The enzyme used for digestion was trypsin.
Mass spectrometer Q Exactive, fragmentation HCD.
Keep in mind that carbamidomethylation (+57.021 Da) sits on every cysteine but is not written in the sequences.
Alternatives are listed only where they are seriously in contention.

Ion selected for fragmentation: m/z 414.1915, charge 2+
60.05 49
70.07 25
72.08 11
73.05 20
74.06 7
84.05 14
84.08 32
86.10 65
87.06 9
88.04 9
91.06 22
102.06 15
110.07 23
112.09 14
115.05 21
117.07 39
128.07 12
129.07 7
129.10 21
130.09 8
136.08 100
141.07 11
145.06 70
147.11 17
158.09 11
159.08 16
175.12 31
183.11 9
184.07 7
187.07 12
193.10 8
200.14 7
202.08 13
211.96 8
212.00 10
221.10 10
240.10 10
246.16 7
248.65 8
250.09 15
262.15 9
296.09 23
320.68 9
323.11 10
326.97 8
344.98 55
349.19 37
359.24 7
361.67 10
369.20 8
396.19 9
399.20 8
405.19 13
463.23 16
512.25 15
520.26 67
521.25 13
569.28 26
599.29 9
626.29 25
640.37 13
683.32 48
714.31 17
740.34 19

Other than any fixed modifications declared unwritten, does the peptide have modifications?
Modifications to report: none.

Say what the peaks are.
136.08 imm(Y); 145.06 b2; 60.05 a1; 683.32 y7; 117.07 a2; 349.19 y3; 175.12 y1; 569.28 y5; 626.29 y6; 740.34 y8; 512.25 y4; 112.09 imm(R-NH3); 202.08 b3; 405.19 prec-H2O++; 158.09 y1-NH3; 361.67 y8-H2O++; 262.15 y2; 184.07 b3-H2O

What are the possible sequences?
{"SGGGGYSSR": "almost certain"}

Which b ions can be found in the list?
b2 and b3.

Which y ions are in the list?
y1, y2, y3, y4, y5, y6, y7 and y8.